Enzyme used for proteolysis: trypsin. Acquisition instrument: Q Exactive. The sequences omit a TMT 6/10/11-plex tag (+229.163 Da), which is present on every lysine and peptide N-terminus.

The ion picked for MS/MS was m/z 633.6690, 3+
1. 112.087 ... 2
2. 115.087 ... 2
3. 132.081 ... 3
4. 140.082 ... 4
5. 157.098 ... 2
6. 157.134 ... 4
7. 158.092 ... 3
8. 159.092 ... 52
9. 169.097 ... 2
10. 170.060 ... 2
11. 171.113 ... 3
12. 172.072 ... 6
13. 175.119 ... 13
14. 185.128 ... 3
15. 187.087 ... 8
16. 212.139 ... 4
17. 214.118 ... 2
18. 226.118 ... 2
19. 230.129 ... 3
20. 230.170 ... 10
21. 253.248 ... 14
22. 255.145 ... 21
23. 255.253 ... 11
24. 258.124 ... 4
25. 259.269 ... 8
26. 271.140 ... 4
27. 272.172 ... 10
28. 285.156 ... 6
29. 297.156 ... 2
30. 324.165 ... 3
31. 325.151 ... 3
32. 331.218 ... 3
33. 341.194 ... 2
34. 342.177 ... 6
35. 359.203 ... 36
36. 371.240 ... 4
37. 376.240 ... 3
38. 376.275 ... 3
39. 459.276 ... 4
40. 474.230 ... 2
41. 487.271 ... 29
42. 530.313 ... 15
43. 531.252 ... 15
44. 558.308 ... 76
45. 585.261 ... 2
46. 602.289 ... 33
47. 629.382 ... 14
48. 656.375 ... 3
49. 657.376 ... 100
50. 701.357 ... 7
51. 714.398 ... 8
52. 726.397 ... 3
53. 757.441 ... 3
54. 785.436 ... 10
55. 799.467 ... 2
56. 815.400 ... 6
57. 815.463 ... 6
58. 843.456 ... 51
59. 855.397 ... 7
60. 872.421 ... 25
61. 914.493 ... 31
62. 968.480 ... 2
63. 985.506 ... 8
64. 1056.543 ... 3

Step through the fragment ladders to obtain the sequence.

A neutral mass of 1897.985 Da follows from the precursor at m/z 633.6690 with charge 3+.

y-ion ladder, read starting at the C-terminus, from H2O plus a proton (19.018):
y1 175.119: +156.101 = R
y2 272.172: +97.053 = P
y3 359.203: +87.031 = S
y4 474.230: +115.027 = D
y5 531.252: +57.022 = G
y6 602.289: +71.037 = A
y7 701.357: +99.068 = V
y8 815.400: +114.043 = N
y9 872.421: +57.021 = G
y10 985.506: +113.085 = L/I
y11 1056.543: +71.037 = A
Subtracting the last y ion from MH+: 842.45 = a gap, left open

Take a proton (1.007) as the start and read the b series from the N-terminus:
b2 487.271: +486.264 = maybe A + W, or E + Q, after taking off the terminal +229.16; order not shown
b3 558.308: +71.037 = A
b4 657.376: +99.068 = V
b5 843.456: +186.080 = W
b6 914.493: +71.037 = A

So far the sequence reads [gap 486.264]AVWALGNVAGDSPR, with masses in place of the unread parts. Leu and Ile weigh the same, so both are written L.

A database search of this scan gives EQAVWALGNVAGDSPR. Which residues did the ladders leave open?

Gap 486.264 -> [TMT6plex]-EQ (486.264)
Total: 1897.985 Da calculated, 1897.985 Da from the precursor.

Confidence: secure, 99%
Peaks accounted for: 112.087: Imm-R-NH3, 157.134: internal-AL-CO, 158.092: y1-NH3, 159.092: Imm-W, 171.113: internal-AV, 172.072: internal-GN, 175.119: y1, 185.128: internal-AL, 214.118: internal-NV, 230.129: internal-WA-CO, 230.170: cleaved tag, 255.145: y2-NH3, 258.124: internal-WA, 271.140: internal-GNV, 272.172: y2, 285.156: internal-LGN, 331.218: a1, 341.194: y3-H2O, 342.177: y3-NH3, 359.203: y3, 459.276: a2, 474.230: y4, 487.271: b2, 530.313: a3, 531.252: y5, 558.308: b3, 585.261: y6-NH3, 602.289: y6, 629.382: a4, 657.376: b4, 701.357: y7, 815.400: y8, 815.463: a5, 843.456: b5, 855.397: y9-NH3, 872.421: y9, 914.493: b6, 968.480: y10-NH3, 985.506: y10, 1056.543: y11